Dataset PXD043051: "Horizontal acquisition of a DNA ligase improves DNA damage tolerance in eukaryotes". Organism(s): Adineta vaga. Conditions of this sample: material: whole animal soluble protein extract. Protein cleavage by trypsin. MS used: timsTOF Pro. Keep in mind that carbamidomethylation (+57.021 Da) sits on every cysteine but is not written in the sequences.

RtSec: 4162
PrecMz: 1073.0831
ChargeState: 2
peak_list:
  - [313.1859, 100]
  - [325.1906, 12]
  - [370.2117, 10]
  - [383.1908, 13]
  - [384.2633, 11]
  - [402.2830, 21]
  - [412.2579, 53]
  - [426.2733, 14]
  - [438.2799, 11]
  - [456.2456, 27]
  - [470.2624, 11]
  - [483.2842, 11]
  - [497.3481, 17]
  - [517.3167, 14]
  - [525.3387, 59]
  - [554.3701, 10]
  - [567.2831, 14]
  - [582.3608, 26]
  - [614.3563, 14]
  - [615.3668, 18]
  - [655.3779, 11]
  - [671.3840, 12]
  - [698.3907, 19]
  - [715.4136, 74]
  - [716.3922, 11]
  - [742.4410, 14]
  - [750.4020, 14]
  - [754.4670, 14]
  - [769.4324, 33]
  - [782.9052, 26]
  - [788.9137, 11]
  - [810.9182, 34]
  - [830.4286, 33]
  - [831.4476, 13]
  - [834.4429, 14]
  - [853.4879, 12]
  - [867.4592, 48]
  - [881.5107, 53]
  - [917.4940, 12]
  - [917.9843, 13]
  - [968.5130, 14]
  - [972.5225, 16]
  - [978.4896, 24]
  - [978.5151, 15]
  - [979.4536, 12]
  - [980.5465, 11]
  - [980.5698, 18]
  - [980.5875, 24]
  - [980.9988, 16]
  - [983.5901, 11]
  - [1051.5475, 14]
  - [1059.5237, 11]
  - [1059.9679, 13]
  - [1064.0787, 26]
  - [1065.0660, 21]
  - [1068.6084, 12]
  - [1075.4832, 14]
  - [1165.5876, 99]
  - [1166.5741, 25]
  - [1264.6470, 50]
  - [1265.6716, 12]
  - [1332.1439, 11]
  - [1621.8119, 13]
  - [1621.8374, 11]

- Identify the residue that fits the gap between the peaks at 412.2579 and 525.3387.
  The gap amounts to 113.0808; the matching residue is leucine or isoleucine (L/I) at residue mass 113.0841.

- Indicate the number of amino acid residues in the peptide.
  20 residues.

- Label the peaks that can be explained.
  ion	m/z
y3 +KVR	402.2830
y4 +D	517.3167
y5 +P	614.3563
y6 +T	715.4136
y7 +D	830.4286
y10 +STF	1165.5876
y11 +V	1264.6470
y15(2+)	810.9182
y16(2+) +L	867.4592
b3 +LAQ	313.1859
b4 +V	412.2579
b5 +L	525.3387
b6 +G	582.3608
b9 +GEI	881.5107
b10 +V	980.5698
y6-17	698.3907
y18-17(2+)	972.5225
b8-18	750.4020
a4	384.2633
a5	497.3481
a6	554.3701
p-18(2+)	1064.0787

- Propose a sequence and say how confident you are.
  LAQVLGGEIVSTFDTPDKVR
Posterior probability: 99%

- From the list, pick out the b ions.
  b3, b4, b5, b6, b9 and b10.

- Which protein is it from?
  T-complex protein 1 subunit beta (EDS130_LOCUS4238, A0A814DIE8, Adineta ricciae), residues 330 to 349.

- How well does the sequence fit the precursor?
  Calculation gives m/z 1073.0811, hence an error of +1.8 ppm.